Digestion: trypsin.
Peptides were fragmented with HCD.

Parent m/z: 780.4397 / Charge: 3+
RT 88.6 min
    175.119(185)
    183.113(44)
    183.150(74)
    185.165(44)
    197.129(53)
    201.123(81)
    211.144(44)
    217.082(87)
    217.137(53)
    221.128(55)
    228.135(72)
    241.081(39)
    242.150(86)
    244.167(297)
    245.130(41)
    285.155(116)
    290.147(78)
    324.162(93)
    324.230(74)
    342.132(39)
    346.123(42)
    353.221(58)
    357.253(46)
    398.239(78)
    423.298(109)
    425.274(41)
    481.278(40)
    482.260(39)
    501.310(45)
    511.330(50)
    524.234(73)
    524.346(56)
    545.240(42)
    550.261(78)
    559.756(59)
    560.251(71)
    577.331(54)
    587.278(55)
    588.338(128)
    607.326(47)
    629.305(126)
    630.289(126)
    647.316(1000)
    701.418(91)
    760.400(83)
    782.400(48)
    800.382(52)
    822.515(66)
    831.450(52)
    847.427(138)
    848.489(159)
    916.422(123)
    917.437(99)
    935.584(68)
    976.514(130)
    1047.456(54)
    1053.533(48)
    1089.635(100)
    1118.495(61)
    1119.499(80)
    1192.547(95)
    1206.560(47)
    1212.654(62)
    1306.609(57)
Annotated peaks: 175.12 -> y1 | 290.15 -> y2 | 550.26 -> y4 | 647.32 -> y5 | 324.16 -> y5++ | 760.40 -> y6 | 847.43 -> y7 | 1192.55 -> y10 | 228.14 -> b2 | 285.16 -> b3 | 398.24 -> b4 | 511.33 -> b5 | 822.52 -> b8 | 935.58 -> b9 | 629.31 -> y5-H2O | 630.29 -> y5-NH3 | 183.11 -> int(IS-H2O) | 183.15 -> int(PI-CO) | 201.12 -> int(IS) | 211.14 -> int(PI) | 217.08 -> int(SE) | 324.23 -> int(PIL) | 346.12 -> int(SEE) | 423.30 -> int(PILV) | 425.27 -> int(LITP)
Candidate: LNGLITPILVISEESLPPYDR
Confidence: 90%
PTMs: none | Theoretical neutral mass: 2338.2784 Da | Intensity explained: 52% | Backbone bonds with an ion: 13 of 20 | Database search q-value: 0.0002
Probable co-eluting peptide: VAMQDATAQMAMLQFISSGLPK, charge 3, m/z 780.06; its peaks: 244.17 -> y2 | 357.25 -> y3 | 545.24 -> b5 | 588.34 -> y6 | 701.42 -> y7 | 848.49 -> y8 | 916.42 -> b9 | 1047.46 -> b10 | 1089.64 -> y10 | 1118.50 -> b11